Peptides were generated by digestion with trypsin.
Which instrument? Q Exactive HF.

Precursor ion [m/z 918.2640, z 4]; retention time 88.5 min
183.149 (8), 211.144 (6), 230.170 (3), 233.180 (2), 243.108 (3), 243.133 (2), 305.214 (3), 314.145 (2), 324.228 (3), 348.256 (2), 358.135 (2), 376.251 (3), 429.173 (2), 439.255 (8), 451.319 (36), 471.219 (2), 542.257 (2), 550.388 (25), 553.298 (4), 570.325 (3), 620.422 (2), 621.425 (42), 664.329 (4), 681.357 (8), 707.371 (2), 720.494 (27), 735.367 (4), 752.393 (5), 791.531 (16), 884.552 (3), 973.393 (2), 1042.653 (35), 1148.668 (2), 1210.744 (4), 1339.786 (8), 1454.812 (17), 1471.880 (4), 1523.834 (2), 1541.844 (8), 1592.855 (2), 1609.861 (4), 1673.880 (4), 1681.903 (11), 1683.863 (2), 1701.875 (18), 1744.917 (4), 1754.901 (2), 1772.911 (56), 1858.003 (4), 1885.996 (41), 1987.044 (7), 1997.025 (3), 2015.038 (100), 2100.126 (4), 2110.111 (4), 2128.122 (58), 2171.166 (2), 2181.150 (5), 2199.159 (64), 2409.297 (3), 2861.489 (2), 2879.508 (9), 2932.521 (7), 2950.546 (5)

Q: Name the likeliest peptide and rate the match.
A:
* [TMTpro]-ASFK[TMTpro]PAEDSC[Carbamidomethyl]ALELAPILDNQAVAVK[TMTpro]	near certain

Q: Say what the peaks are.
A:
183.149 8 internal PI-CO
211.144 6 internal PI
230.170 3 unknown
233.180 2 unknown
243.108 3 internal NQ
243.133 2 internal LE
305.214 3 whole tag
314.145 2 internal NQA
324.228 3 internal PIL
348.256 2 a1+
358.135 2 internal DNQ
376.251 3 b1+
429.173 2 internal DNQA
439.255 8 internal PILD
451.319 36 y1+
471.219 2 internal LDNQ
542.257 2 unknown
550.388 25 y2+
553.298 4 internal PILDN
570.325 3 unknown
620.422 2 unknown
621.425 42 y3+
664.329 4 unknown
681.357 8 internal PILDNQ
707.371 2 unknown
720.494 27 y4+
735.367 4 unknown
752.393 5 unknown
791.531 16 y5+
884.552 3 unknown
973.393 2 unknown
1042.653 35 b4+
1148.668 2 y8+
1210.744 4 b6+
1339.786 8 b7+
1454.812 17 b8+
1471.880 4 y11+
1523.834 2 b9-H2O+
1541.844 8 b9+
1592.855 2 unknown
1609.861 4 unknown
1673.880 4 a10+
1681.903 11 unknown
1683.863 2 b10-H2O+
1701.875 18 b10+
1744.917 4 a11+
1754.901 2 b11-H2O+
1772.911 56 b11+
1858.003 4 a12+
1885.996 41 b12+
1987.044 7 a13+
1997.025 3 b13-H2O+
2015.038 100 b13+
2100.126 4 a14+
2110.111 4 b14-H2O+
2128.122 58 b14+
2171.166 2 a15+
2181.150 5 b15-H2O+
2199.159 64 b15+
2409.297 3 b17+
2861.489 2 b21-H2O+
2879.508 9 b21+
2932.521 7 b22-H2O+
2950.546 5 b22+

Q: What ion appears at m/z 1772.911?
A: mz=1772.911; ion=b11+; description=the first 11 residues (ASFKPAEDSCA), charge 1+